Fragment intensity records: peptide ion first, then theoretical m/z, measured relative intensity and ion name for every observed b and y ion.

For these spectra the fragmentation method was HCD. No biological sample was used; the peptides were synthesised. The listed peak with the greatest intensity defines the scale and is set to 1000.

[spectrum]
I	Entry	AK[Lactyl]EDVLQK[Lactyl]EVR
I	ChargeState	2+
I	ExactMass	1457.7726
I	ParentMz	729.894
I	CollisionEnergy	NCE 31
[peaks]
	m=175.119 h=348 = y1+
	m=272.160 h=602 = b2+
	m=274.187 h=98 = y2+
	m=366.206 h=23 = y5++
	m=401.203 h=154 = b3+
	m=403.230 h=144 = y3+
	m=516.230 h=130 = b4+
	m=593.304 h=6 = b9++
	m=603.346 h=46 = y4+
	m=615.298 h=120 = b5+
	m=694.375 h=86 = y10++
	m=728.383 h=75 = b6+
	m=731.405 h=1000 = y5+
	m=844.489 h=428 = y6+
	m=943.557 h=163 = y7+
	m=1056.557 h=42 = b8+
	m=1058.584 h=353 = y8+
	m=1187.627 h=612 = y9+

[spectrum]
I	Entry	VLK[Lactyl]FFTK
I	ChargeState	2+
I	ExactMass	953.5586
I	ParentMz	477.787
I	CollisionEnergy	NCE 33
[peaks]
	m=147.113 h=220 = y1+
	m=213.160 h=124 = b2+
	m=248.160 h=352 = y2+
	m=371.710 h=28 = y5++
	m=395.229 h=438 = y3+
	m=413.276 h=84 = b3+
	m=428.252 h=108 = y6++
	m=542.297 h=421 = y4+
	m=742.413 h=1000 = y5+
	m=855.497 h=506 = y6+

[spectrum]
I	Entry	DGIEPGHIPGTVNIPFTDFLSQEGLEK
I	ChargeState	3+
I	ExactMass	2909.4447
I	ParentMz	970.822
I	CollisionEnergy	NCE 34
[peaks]
	m=147.113 h=228 = y1+
	m=276.155 h=121 = y2+
	m=286.140 h=349 = b3+
	m=415.182 h=155 = b4+
	m=446.261 h=228 = y4+
	m=537.764 h=90 = b11++
	m=575.304 h=199 = y5+
	m=706.315 h=437 = b7+
	m=755.875 h=268 = y13++
	m=790.394 h=712 = y7+
	m=819.400 h=1000 = b8+
	m=873.446 h=335 = b17++
	m=903.478 h=231 = y8+
	m=1050.547 h=278 = y9+
	m=1074.521 h=139 = b11+
	m=1165.573 h=199 = y10+
	m=1173.590 h=240 = b12+
	m=1266.621 h=419 = y11+
	m=1287.633 h=450 = b13+
	m=1400.717 h=277 = b14+
	m=1413.690 h=214 = y12+
	m=1510.742 h=986 = y13+

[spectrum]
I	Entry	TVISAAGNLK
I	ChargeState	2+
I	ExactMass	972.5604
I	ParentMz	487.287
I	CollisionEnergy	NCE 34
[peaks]
	m=147.113 h=158 = y1+
	m=201.123 h=403 = b2+
	m=260.197 h=123 = y2+
	m=314.207 h=1000 = b3+
	m=374.240 h=67 = y3+
	m=401.239 h=89 = b4+
	m=573.336 h=99 = y6+
	m=600.335 h=160 = b7+
	m=773.452 h=77 = y8+
	m=827.462 h=135 = b9+

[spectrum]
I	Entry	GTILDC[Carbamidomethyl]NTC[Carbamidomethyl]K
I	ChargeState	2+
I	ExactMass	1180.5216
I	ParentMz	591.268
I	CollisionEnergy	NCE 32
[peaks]
	m=147.113 h=1000 = y1+
	m=159.076 h=162 = b2+
	m=272.160 h=162 = b3+
	m=307.143 h=108 = y2+
	m=341.636 h=3 = y5++
	m=408.191 h=86 = y3+
	m=500.271 h=76 = b5+
	m=522.234 h=68 = y4+
	m=682.265 h=161 = y5+
	m=797.292 h=432 = y6+
	m=875.393 h=45 = b8+
	m=910.376 h=432 = y7+

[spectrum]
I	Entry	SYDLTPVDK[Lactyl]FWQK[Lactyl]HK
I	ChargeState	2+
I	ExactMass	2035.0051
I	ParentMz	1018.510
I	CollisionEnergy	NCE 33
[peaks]
	m=147.113 h=322 = y1+
	m=251.103 h=234 = b2+
	m=366.130 h=923 = b3+
	m=484.288 h=165 = y3+
	m=580.261 h=102 = b5+
	m=612.346 h=200 = y4+
	m=728.883 h=256 = y10++
	m=798.426 h=212 = y5+
	m=1145.610 h=166 = y7+
	m=1260.637 h=276 = y8+
	m=1456.758 h=1000 = y10+

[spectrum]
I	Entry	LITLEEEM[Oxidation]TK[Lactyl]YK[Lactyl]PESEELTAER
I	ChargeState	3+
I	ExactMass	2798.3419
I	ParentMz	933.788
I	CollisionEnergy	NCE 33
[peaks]
	m=175.119 h=75 = y1+
	m=227.175 h=54 = b2+
	m=304.162 h=20 = y2+
	m=328.223 h=50 = b3+
	m=375.199 h=28 = y3+
	m=441.307 h=10 = b4+
	m=476.246 h=62 = y4+
	m=570.350 h=18 = b5+
	m=580.775 h=81 = y10++
	m=589.330 h=68 = y5+
	m=680.833 h=36 = y11++
	m=699.392 h=15 = b6+
	m=718.373 h=65 = y6+
	m=828.435 h=26 = b7+
	m=847.416 h=45 = y7+
	m=934.448 h=259 = y8+
	m=975.470 h=19 = b8+
	m=1063.490 h=79 = y9+
	m=1076.518 h=30 = b9+
	m=1160.543 h=1000 = y10+
	m=1162.559 h=212 = b18++
	m=1276.634 h=21 = b10+
	m=1360.659 h=83 = y11+
	m=1439.697 h=8 = b11+
	m=1523.722 h=53 = y12+

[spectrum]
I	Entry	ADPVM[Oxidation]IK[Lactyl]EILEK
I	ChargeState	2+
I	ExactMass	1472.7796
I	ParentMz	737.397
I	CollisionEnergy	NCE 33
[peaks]
	m=147.113 h=755 = y1+
	m=187.071 h=193 = b2+
	m=276.155 h=307 = y2+
	m=284.124 h=285 = b3+
	m=383.193 h=76 = b4+
	m=389.239 h=254 = y3+
	m=502.324 h=173 = y4+
	m=530.228 h=131 = b5+
	m=546.305 h=151 = y8++
	m=595.839 h=82 = y9++
	m=631.366 h=199 = y5+
	m=643.312 h=98 = b6+
	m=644.365 h=1000 = y10++
	m=831.482 h=533 = y6+
	m=944.566 h=534 = y7+
	m=1091.602 h=842 = y8+
	m=1190.670 h=198 = y9+
	m=1287.723 h=85 = y10+

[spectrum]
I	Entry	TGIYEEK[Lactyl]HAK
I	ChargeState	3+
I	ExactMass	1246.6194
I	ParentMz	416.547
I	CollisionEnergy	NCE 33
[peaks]
	m=147.113 h=164 = y1+
	m=159.076 h=300 = b2+
	m=178.108 h=12 = y3++
	m=218.150 h=262 = y2+
	m=272.160 h=48 = b3+
	m=278.166 h=38 = y4++
	m=342.687 h=32 = y5++
	m=355.209 h=652 = y3+
	m=407.209 h=65 = y6++
	m=435.224 h=15 = b4+
	m=488.740 h=485 = y7++
	m=545.282 h=22 = y8++
	m=551.264 h=18 = b9++
	m=555.325 h=407 = y4+
	m=564.266 h=5 = b5+
	m=573.793 h=32 = y9++
	m=684.367 h=733 = y5+
	m=813.410 h=1000 = y6+
	m=976.473 h=846 = y7+